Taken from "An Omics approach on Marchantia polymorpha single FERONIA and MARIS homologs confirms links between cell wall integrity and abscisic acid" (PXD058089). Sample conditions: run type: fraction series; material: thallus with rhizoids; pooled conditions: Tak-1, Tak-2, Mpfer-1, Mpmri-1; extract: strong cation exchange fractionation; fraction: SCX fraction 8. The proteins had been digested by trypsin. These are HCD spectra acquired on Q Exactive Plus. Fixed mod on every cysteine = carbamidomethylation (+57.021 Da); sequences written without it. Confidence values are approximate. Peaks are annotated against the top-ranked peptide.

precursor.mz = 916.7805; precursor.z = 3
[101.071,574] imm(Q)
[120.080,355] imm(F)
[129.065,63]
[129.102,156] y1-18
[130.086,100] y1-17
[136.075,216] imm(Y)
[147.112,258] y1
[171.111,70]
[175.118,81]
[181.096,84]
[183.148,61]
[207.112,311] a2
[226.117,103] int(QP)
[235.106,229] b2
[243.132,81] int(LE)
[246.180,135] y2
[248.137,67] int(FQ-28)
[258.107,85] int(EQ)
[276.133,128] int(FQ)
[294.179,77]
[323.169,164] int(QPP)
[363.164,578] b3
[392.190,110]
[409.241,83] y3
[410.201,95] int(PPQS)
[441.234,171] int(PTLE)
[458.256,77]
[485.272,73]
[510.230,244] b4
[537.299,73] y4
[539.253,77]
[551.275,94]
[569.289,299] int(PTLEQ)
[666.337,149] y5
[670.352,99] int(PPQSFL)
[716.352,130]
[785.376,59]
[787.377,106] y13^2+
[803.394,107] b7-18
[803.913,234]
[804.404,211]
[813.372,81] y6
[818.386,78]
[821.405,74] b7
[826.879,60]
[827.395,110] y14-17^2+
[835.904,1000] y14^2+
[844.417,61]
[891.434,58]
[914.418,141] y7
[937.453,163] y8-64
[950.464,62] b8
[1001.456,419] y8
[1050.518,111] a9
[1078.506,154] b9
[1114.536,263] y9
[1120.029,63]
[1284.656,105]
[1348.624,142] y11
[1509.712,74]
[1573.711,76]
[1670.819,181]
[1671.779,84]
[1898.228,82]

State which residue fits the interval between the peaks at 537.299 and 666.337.
The spacing comes out at 129.038. That corresponds to glutamate (E), residue mass 129.043.

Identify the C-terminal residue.
That is lysine (K).

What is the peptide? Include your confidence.
SFQFPTLEQPPQSFLSTM(ox)EQYVK
Estimated confidence: very high

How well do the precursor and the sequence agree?
Calc. m/z 916.7790, error +1.6 ppm.

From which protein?
ENTH domain-containing protein (AXG93_3524s1160, A0A176WT54), residues 518 to 540.

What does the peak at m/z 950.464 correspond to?
For m/z 950.464, the assignment is b8: the first 8 residues (SFQFPTLE), charge 1+.